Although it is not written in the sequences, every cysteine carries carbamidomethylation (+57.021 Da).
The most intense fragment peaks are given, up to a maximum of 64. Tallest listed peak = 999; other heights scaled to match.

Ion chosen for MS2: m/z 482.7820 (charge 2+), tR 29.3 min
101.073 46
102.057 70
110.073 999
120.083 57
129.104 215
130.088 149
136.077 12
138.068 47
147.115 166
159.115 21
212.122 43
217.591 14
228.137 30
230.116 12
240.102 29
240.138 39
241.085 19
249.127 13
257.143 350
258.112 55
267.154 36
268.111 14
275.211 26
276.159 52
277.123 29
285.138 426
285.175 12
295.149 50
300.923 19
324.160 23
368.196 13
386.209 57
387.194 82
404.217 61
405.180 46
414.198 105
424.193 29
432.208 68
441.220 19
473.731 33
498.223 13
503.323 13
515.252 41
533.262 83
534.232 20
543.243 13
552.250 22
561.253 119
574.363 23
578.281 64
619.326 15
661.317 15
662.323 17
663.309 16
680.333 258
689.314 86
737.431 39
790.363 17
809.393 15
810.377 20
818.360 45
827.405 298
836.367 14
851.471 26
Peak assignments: 147.115 y1, 275.211 y2, 503.323 y4, 574.363 y5, 737.431 y6, 851.471 y7, 228.137 b2, 129.104 y1-H2O, 130.088 y1-NH3, 136.077 imm Y
Sequences that fit:
* INYALDKK 0.90
Monoisotopic mass: 963.5389 Da
Precursor error: +10.9 ppm
Intensity explained: 14%
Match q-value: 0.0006
Species: Carnobacterium maltaromaticum
Precursor neutral mass: 963.549 Da
Likely interfering peptide: HFFEQEK [z=2] - 276.159 y2, 285.138 b2, 404.217 y3, 432.208 b3, 533.262 y4, 561.253 b4, 680.333 y5, 689.314 b5, 818.360 b6, 827.405 y6

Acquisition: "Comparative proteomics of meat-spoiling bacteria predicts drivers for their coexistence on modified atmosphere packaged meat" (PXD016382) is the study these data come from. Conditions of this sample: material: bacterial cells; medium: meat simulation medium; time: exponential growth phase. Digestion enzyme: trypsin. Instrument and fragmentation method: Q Exactive HF-X, HCD.